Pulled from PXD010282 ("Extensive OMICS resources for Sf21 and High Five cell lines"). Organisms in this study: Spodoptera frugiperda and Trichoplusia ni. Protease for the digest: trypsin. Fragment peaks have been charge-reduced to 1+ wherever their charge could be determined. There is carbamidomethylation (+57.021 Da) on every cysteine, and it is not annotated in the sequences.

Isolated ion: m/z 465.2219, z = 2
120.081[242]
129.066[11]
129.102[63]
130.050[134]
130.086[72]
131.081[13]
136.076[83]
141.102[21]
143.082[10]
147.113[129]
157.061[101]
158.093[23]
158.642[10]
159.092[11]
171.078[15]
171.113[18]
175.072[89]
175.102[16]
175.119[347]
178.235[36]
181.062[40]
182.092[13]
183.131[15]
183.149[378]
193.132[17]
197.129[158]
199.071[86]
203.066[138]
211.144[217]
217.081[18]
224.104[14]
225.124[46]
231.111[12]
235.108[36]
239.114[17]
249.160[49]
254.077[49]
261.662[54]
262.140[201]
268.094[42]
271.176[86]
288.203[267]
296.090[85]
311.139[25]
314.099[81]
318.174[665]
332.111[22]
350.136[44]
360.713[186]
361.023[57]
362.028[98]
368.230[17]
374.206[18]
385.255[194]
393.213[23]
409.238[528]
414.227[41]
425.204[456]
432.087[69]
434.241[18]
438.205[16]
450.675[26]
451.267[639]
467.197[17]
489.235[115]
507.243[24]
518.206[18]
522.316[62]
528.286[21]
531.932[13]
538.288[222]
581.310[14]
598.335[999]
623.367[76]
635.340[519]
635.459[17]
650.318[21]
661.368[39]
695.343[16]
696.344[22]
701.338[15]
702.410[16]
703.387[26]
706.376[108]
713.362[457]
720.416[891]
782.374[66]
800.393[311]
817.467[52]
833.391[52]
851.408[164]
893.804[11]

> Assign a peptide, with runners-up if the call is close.
[+42.0106]-SSDFYIR
Confidence: 99%
Alternative assignments: none close

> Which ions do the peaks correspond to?
F immonium at 120.081, b1 at 130.050, Y immonium at 136.076, y1-NH3 at 158.093, y1 at 175.119, b2-H2O at 199.071, b2 at 217.081, y2-NH3 at 271.176, y2 at 288.203, b3-H2O at 314.099, b3 at 332.111, SDF internal at 350.136, y3-NH3 at 434.241, y3 at 451.267, y4-NH3 at 581.310, y4 at 598.335, y5 at 713.362, y6 at 800.393

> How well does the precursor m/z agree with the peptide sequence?
Calculated m/z 465.2218 implies an error of +0.2 ppm.

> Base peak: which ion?
m/z 598.335 is labelled y4, which refers to the last 4 residues (FYIR), charge 1+.

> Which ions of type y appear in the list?
y1, y2, y3, y4, y5 and y6.

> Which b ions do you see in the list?
b1, b2 and b3.